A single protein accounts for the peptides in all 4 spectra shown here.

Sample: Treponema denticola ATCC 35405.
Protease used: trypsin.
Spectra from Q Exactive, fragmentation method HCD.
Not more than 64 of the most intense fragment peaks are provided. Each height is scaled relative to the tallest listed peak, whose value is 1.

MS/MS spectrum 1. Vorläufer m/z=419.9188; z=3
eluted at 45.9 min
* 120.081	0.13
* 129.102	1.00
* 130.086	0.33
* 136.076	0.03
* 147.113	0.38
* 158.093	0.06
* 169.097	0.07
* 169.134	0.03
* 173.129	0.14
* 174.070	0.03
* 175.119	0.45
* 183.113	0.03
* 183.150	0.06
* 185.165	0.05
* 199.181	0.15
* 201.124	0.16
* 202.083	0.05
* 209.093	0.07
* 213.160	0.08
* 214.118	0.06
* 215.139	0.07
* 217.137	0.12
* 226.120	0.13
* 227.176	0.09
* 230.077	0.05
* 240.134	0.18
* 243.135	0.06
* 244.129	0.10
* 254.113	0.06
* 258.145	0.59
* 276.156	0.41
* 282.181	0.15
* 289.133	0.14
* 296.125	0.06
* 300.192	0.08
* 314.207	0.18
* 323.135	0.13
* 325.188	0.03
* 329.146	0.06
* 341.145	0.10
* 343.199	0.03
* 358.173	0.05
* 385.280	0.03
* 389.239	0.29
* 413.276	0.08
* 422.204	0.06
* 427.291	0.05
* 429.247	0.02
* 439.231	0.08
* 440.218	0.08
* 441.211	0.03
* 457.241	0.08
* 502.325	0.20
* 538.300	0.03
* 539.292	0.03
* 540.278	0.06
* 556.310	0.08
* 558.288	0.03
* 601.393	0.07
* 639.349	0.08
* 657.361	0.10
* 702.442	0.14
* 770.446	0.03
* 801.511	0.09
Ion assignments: y1 at 147.113; y2 at 276.156; y3 at 389.239; y4 at 502.325; y5 at 601.393; y6 at 702.442; y7 at 801.511; b2 at 214.118; b3 at 329.146; b4 at 457.241; b5 at 556.310; b6 at 657.361; y1-18 at 129.102; y1-17 at 130.086; y2-18 at 258.145; b4-18 at 439.231; b4-17 at 440.218; b5-18 at 538.300; b6-18 at 639.349; a4 at 429.247; internal VTV-18 at 282.181; internal VTV at 300.192; internal TVL at 314.207; internal DKV at 343.199; internal NDK at 358.173; internal VTVL at 413.276; internal TVLI at 427.291
Proposed sequence: VNDKVTVLIEK
Estimated confidence: confident

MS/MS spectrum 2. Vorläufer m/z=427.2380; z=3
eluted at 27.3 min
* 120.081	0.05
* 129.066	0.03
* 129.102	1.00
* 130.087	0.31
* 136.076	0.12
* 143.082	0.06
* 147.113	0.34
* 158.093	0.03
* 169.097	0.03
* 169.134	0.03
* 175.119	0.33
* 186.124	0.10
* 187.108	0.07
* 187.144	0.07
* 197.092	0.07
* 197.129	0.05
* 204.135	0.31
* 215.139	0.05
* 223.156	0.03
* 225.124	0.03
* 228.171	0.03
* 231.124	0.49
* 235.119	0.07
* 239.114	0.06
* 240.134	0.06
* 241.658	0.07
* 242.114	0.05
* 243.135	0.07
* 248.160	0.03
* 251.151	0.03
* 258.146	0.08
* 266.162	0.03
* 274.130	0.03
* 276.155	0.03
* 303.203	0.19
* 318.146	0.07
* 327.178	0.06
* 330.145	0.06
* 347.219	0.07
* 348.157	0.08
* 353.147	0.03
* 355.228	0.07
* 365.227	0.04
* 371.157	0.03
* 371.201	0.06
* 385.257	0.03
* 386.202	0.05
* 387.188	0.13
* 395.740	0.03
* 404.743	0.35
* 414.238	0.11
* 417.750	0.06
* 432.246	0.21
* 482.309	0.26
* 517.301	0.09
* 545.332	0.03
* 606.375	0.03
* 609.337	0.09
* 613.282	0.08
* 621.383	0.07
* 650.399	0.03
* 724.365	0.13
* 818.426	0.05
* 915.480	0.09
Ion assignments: y1 at 147.113; y2 at 204.135; y3 at 303.203; y4 at 432.246; y5 at 545.332; y8 at 818.426; y9 at 915.480; b2 at 228.171; b3 at 365.227; y1-18 at 129.102; y1-17 at 130.087; y2-18 at 186.124; y2-17 at 187.108; y4-18 at 414.238; b3-18 at 347.219; b5-18(2+) at 251.151; internal PGS at 242.114; internal PGSE at 371.157; internal GSEL at 387.188; internal PGSELE at 613.282
Proposed sequence: VKHPGSELEVGK
Estimated confidence: confident

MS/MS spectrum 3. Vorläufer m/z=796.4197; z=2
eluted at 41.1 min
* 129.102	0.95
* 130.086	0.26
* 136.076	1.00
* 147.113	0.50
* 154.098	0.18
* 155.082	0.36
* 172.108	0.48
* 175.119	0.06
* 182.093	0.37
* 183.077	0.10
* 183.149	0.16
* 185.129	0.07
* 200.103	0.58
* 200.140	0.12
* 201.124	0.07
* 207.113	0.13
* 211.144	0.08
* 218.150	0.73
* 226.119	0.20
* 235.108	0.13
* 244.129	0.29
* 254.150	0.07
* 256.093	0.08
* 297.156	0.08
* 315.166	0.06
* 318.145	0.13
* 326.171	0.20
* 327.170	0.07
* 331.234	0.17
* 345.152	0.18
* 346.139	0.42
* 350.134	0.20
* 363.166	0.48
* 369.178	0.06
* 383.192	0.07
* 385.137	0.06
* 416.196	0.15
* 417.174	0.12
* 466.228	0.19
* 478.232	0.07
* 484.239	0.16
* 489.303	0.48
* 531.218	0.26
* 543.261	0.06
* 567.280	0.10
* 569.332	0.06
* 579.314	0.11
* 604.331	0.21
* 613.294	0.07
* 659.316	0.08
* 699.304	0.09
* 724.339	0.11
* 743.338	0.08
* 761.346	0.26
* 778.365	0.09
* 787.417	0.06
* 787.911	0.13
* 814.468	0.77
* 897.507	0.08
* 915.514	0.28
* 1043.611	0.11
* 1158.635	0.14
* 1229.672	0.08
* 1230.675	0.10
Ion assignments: y1 at 147.113; y2 at 218.150; y3 at 331.234; y5 at 489.303; y6 at 604.331; y8 at 814.468; y9 at 915.514; y10 at 1043.611; y11 at 1158.635; y12 at 1229.672; b2 at 200.103; b3 at 363.166; y1-18 at 129.102; y1-17 at 130.086; y2-18 at 200.140; y2-17 at 201.124; y9-18 at 897.507; b2-18 at 182.093; b2-17 at 183.077; b3-18 at 345.152; b3-17 at 346.139; b4-18 at 416.196; b4-17 at 417.174; b5-18 at 531.218; b6-18 at 659.316; b7-17 at 761.346; a2 at 172.108; parent-18(2+) at 787.417; parent-17(2+) at 787.911; internal PI-28 at 183.149; internal IA at 185.129; internal AY-28 at 207.113; internal PI at 211.144; internal AY at 235.108; internal DK at 244.129; internal ADK at 315.166; internal PID at 326.171; internal YAD at 350.134; internal PIDG at 383.192; internal YADK at 478.232; internal PIDGT at 484.239; imm. Y at 136.076; y12 13C at 1230.675
Proposed sequence: QAYADKTPIDGTIAK
Estimated confidence: confident

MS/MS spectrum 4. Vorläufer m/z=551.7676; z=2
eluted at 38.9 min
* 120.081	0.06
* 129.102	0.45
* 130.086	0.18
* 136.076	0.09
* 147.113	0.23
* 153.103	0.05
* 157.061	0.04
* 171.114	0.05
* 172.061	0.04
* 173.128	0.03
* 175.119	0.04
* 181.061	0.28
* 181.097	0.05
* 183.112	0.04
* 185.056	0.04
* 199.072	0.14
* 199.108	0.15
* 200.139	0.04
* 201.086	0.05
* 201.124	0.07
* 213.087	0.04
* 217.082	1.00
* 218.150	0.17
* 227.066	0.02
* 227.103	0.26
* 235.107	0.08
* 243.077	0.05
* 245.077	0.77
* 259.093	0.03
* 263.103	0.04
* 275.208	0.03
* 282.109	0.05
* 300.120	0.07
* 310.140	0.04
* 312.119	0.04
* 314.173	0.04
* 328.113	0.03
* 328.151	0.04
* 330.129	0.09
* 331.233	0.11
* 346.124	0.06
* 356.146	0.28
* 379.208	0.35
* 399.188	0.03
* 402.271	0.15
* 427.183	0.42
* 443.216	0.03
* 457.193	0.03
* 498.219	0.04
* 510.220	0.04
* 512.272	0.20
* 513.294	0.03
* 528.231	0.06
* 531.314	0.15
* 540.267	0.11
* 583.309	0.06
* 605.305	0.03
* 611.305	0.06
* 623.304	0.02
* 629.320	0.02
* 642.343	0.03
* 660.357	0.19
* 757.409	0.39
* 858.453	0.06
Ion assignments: y1 at 147.113; y2 at 218.150; y3 at 331.233; y4 at 402.271; y5 at 531.314; y6 at 660.357; y7 at 757.409; y7(2+) at 379.208; y8 at 858.453; b2 at 245.077; b3 at 346.124; y1-18 at 129.102; y1-17 at 130.086; y2-18 at 200.139; y2-17 at 201.124; y6-18 at 642.343; b2-18 at 227.066; b3-18 at 328.113; a2 at 217.082; internal TP-28 at 171.114; internal TP-18 at 181.097; internal TP at 199.108; internal EA at 201.086; internal PE at 227.103; internal EE at 259.093; internal ETP-18 at 310.140; internal EEA-18 at 312.119; internal EAL at 314.173; internal ETP at 328.151; internal EEA at 330.129; internal PEE at 356.146; internal PEEA at 427.183; internal EEAL at 443.216; internal ETPE at 457.193; internal PEEAL at 540.267; internal PEEALA at 611.305
Proposed sequence: DETPEEALAK
Estimated confidence: confident

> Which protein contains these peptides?
Cytidylate kinase (cmk, Q73KY7).

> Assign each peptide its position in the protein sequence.
VNDKVTVLIEK (311-321), QAYADKTPIDGTIAK (347-361), VKHPGSELEVGK (653-664), DETPEEALAK (739-748).

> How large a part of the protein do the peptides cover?
6% (48 of 811 residues).